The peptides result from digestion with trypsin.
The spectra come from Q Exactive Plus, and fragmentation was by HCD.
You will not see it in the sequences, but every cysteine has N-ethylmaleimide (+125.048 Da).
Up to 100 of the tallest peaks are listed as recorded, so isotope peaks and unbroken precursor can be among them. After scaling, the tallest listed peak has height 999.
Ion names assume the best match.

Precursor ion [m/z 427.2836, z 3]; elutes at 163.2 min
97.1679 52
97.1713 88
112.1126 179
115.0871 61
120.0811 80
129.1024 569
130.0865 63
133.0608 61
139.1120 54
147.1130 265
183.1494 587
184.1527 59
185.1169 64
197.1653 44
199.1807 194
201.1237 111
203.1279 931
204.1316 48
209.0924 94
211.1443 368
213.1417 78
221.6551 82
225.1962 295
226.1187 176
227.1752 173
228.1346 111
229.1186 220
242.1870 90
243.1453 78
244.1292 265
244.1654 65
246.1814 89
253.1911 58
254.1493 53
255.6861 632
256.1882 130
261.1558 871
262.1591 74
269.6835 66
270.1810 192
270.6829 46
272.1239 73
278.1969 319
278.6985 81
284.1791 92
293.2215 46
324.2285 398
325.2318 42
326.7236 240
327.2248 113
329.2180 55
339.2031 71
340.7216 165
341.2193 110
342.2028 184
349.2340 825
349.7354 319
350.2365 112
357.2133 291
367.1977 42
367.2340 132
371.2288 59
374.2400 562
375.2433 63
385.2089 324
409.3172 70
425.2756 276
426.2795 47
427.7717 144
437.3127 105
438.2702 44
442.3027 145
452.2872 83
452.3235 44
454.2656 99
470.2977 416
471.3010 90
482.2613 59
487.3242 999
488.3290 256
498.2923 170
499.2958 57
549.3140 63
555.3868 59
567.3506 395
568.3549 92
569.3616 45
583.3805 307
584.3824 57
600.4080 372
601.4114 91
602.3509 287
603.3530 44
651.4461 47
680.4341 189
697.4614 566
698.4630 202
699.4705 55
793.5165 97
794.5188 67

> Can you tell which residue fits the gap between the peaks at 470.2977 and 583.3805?
With a residue mass of 113.0841, leucine or isoleucine (L/I) matches the gap of 113.0828.

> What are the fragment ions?
y1-H2O+ 129.1024 | y1-NH3+ 130.0865 | y1+ 147.1130 | b2+ 242.1870 | y2-H2O+ 243.1453 | y2-NH3+ 244.1292 | y4++ 244.1654 | y2+ 261.1558 | y2+ M+1 262.1591 | int. LLP 324.2285 | int. LLP M+1 325.2318 | a3+ 329.2180 | b3-H2O+ 339.2031 | b6++ 340.7216 | int. LIN 341.2193 | int. DLL 342.2028 | y6++ 349.2340 | y6++ M+1 349.7354 | y6++ M+2 350.2365 | b3+ 357.2133 | y3+ 374.2400 | y3+ M+1 375.2433 | int. LLPI 437.3127 | a4+ 442.3027 | b4-H2O+ 452.2872 | b4+ 470.2977 | b4+ M+1 471.3010 | y4+ 487.3242 | y4+ M+1 488.3290 | a5+ 555.3868 | b5+ 583.3805 | b5+ M+1 584.3824 | y5+ 600.4080 | y5+ M+1 601.4114 | b6+ 680.4341 | y6+ 697.4614 | y6+ M+1 698.4630 | y6+ M+2 699.4705 | b7+ 793.5165 | b7+ M+1 794.5188

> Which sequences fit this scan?
IKDLLPILINK (99%)

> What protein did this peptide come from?
LD09503p (CG4877, Q95RV6), residues 884 to 894; the same sequence is also encoded elsewhere (other genes: 1).

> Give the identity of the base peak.
The identity of the m/z 487.3242 peak is y4+: the last 4 residues (LINK), charge 1+.